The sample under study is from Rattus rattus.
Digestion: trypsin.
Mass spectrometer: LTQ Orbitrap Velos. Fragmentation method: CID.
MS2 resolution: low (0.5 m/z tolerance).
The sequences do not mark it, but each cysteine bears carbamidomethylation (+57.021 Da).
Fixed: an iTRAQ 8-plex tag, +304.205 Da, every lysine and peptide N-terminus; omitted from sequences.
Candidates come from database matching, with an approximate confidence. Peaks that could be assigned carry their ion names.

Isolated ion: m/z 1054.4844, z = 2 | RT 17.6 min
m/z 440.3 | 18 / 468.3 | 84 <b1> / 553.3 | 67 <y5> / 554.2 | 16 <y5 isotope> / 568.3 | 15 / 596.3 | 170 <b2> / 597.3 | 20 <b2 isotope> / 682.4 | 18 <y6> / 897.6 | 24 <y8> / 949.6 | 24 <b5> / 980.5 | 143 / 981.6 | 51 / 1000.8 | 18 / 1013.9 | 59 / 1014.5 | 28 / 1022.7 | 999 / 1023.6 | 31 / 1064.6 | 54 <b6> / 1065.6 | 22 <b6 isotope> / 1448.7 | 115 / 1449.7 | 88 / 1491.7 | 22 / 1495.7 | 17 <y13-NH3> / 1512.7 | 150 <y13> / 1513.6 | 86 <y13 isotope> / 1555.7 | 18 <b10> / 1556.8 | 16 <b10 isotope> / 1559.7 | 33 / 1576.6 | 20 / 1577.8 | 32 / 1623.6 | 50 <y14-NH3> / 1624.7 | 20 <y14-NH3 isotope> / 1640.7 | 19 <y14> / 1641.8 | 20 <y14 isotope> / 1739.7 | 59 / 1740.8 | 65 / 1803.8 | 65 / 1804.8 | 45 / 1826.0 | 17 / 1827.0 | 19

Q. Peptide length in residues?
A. A total of 15 residues.

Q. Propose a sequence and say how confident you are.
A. YQPQQDM[+15.9949]SQEGYGTR
Reliability: 0.99

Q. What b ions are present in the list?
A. b1, b2, b5, b6 and b10.

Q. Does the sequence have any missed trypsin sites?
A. Missed cleavages: none.